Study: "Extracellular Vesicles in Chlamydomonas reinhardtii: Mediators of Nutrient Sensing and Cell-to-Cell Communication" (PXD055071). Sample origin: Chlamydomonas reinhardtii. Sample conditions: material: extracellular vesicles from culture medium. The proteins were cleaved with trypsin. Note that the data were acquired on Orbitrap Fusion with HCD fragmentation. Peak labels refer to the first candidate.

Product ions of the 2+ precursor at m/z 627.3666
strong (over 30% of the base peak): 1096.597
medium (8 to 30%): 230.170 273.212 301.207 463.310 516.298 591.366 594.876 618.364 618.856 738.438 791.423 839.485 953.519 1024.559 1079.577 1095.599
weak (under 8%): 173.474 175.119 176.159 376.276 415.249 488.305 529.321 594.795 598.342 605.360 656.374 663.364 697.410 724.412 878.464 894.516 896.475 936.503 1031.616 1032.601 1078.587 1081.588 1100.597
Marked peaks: y_1 +K(tmt) at 376.276; y_2 +S at 463.310; y_3 +Q at 591.366; y_4 +F at 738.438; y_5 +T at 839.485; y_6 +N at 953.519; b_1 +(tmt)-A at 301.207; b_2 +N at 415.249; b_3 +T at 516.298; b_4 +F at 663.364; b_5 +Q at 791.423; b_6 +S at 878.464; y_6-NH3 at 936.503; a_1 at 273.212; a_3 at 488.305; prec-H2O++ at 618.364; prec-NH3++ at 618.856; tag ion at 230.170
Candidates:
  (tmt)-ANTFQSK(tmt) - very high, 99%
Elemental formula: C50[13C]8H94N12[15N]2O16
Bond coverage: 6 of 6
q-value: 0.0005
Measured neutral mass: 1252.719 Da